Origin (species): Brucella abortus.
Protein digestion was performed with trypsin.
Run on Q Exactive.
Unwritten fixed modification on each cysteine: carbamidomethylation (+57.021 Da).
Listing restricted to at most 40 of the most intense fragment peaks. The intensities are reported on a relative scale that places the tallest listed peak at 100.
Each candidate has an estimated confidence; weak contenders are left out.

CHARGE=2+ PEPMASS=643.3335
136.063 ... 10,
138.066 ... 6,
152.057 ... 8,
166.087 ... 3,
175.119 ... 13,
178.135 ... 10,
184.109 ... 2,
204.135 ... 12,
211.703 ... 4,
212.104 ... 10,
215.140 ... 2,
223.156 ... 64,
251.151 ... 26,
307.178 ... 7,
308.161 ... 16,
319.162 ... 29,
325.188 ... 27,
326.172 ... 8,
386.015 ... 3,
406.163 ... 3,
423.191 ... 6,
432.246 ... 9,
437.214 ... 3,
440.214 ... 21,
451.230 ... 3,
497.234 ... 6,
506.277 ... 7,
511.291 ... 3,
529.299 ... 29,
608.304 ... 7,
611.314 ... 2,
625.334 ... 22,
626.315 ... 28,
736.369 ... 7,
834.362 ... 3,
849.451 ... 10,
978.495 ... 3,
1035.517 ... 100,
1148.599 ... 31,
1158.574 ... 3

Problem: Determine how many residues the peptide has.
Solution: It has 11 residues.

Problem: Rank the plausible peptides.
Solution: HIGEITEMSIR
How sure: 99%

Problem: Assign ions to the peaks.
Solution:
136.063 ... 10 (unknown),
138.066 ... 6 (unknown),
152.057 ... 8 (unknown),
166.087 ... 3 (unknown),
175.119 ... 13 (y1),
178.135 ... 10 (unknown),
184.109 ... 2 (unknown),
204.135 ... 12 (unknown),
211.703 ... 4 (unknown),
212.104 ... 10 (unknown),
215.140 ... 2 (internal-IT),
223.156 ... 64 (a2),
251.151 ... 26 (b2),
307.178 ... 7 (unknown),
308.161 ... 16 (unknown),
319.162 ... 29 (unknown),
325.188 ... 27 (unknown),
326.172 ... 8 (unknown),
386.015 ... 3 (unknown),
406.163 ... 3 (unknown),
423.191 ... 6 (unknown),
432.246 ... 9 (unknown),
437.214 ... 3 (b4),
440.214 ... 21 (unknown),
451.230 ... 3 (unknown),
497.234 ... 6 (unknown),
506.277 ... 7 (y4),
511.291 ... 3 (unknown),
529.299 ... 29 (unknown),
608.304 ... 7 (unknown),
611.314 ... 2 (unknown),
625.334 ... 22 (unknown),
626.315 ... 28 (unknown),
736.369 ... 7 (y6),
834.362 ... 3 (unknown),
849.451 ... 10 (y7),
978.495 ... 3 (y8),
1035.517 ... 100 (y9),
1148.599 ... 31 (y10),
1158.574 ... 3 (unknown)

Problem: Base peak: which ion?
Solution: The ion y9 accounts for m/z 1035.517: the last 9 residues (GEITEMSIR), charge 1+.

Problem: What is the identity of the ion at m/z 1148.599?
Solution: At m/z 1148.599: y10, corresponding to the last 10 residues (IGEITEMSIR), charge 1+.

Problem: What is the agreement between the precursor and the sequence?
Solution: The theoretical value, m/z 643.3321, yields a relative error of +2.2 ppm.